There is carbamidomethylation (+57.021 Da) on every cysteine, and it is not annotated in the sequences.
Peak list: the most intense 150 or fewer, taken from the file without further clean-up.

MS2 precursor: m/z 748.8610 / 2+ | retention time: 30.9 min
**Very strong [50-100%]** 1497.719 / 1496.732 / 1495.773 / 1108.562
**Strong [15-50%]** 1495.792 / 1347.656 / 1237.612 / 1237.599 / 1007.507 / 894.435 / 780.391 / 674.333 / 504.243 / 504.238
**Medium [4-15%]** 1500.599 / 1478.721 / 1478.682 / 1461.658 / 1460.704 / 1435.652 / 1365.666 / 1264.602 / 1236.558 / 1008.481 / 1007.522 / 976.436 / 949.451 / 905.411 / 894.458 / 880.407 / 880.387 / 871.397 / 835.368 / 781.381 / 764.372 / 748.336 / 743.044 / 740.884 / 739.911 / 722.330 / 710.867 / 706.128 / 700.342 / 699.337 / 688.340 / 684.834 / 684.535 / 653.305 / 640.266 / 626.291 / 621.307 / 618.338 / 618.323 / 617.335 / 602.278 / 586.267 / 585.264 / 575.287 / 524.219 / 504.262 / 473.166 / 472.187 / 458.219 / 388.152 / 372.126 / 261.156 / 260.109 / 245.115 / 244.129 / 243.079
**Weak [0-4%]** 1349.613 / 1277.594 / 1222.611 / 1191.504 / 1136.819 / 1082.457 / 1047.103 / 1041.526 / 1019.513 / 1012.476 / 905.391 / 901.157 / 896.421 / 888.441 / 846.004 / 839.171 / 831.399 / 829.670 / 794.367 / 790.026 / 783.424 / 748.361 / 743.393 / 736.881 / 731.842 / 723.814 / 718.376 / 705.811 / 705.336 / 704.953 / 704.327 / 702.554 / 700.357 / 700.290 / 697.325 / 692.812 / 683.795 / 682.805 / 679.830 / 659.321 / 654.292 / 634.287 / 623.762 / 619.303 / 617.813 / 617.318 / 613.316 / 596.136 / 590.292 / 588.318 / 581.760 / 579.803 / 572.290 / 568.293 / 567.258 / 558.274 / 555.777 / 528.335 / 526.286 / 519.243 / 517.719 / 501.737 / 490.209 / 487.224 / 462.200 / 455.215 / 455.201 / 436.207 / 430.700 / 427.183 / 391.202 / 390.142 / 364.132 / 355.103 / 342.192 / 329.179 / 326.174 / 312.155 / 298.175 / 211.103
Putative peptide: MQETLNYINENK - firm
Molecular formula: C63H101N17O23S
Calculated mass: 1495.6977 Da
Intensity explained: 30%
Measured neutral mass: 1495.707 Da
Marked peaks: 243.079 -> b_2-NH3+; 244.129 -> y_2-NH3+; 260.109 -> b_2+; 261.156 -> y_2+; 372.126 -> b_3-NH3+; 472.187 -> b_4-H2O+; 473.166 -> b_4-NH3+; 504.243 -> y_4+; 504.262 -> y_8++; 585.264 -> b_5-H2O+; 586.267 -> b_5-H2O+ 13C; 617.318 -> y_5+; 619.303 -> y_10++; 674.333 -> y_11-H2O++; 700.290 -> b_6-NH3+; 780.391 -> y_6+; 880.387 -> b_7+; 894.435 -> y_7+; 976.436 -> b_8-NH3+; 1007.522 -> y_8+; 1108.562 -> y_9+; 1236.558 -> b_10+; 1237.612 -> y_10+; 1347.656 -> y_11-H2O+; 1365.666 -> y_11+

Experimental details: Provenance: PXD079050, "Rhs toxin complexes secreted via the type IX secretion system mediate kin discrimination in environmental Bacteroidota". Species sampled: Chryseobacterium nematophagum. Sample details: material: culture supernatant (secreted proteins); time: overnight culture; extract: TCA precipitation. Enzyme: trypsin. The data come from timsTOF HT.